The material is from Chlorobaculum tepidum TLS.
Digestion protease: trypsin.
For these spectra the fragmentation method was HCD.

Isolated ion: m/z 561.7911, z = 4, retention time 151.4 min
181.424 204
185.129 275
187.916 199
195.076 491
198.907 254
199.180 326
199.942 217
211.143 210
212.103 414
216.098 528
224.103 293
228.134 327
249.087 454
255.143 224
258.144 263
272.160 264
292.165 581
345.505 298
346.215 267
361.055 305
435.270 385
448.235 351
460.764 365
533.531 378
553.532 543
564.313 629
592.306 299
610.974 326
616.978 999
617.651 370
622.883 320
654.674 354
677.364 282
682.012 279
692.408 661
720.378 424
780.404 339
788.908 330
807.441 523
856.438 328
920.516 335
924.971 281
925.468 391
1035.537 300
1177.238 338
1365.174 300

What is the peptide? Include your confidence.
#1 NPALGSQHSGLFDLDKEFLR: confident, 99%

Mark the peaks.
435.27 = y3, 564.31 = y4, 692.41 = y5, 807.44 = y6, 920.52 = y7, 460.76 = y7++, 1035.54 = y8, 720.38 = y12++, 788.91 = y13++, 924.97 = y16++, 616.98 = y16+++, 654.67 = y17+++, 212.10 = b2, 195.08 = b2-NH3, 255.14 = a3, 185.13 = AL internal, 216.10 = SQ internal, 258.14 = KE internal, 925.47 = y16++ isotope